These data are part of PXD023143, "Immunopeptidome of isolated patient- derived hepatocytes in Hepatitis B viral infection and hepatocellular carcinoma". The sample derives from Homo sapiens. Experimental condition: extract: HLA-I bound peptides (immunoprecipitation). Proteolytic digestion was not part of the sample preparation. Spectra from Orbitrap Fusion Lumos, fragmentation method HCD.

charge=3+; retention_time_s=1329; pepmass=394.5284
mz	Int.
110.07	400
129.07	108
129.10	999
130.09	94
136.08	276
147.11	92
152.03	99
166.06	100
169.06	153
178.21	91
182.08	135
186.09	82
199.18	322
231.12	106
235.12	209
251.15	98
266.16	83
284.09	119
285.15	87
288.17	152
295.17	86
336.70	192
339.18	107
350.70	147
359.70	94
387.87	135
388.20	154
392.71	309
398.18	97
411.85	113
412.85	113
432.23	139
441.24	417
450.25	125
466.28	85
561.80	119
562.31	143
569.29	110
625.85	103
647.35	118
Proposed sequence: GQDPHSKHLY (firm, 99%)
Mods: none | Theoretical neutral mass: 1180.5625 Da | Cleavages seen: 7 of 9 | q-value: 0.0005 | Source protein: Thioredoxin domain-containing protein 5 (TXNDC5, Q8NBS9) | Location: 57-66 | Precursor neutral mass: 1180.563 Da
Fragment assignments: 182.08 y1 | 295.17 y2 | 432.23 y3 | 647.35 y5 | 392.71 y6^2 | 441.24 y7^2 | 186.09 b2 | 169.06 b2-NH3 | 284.09 b3-NH3 | 466.28 internal SKHL | 110.07 immonium H | 136.08 immonium Y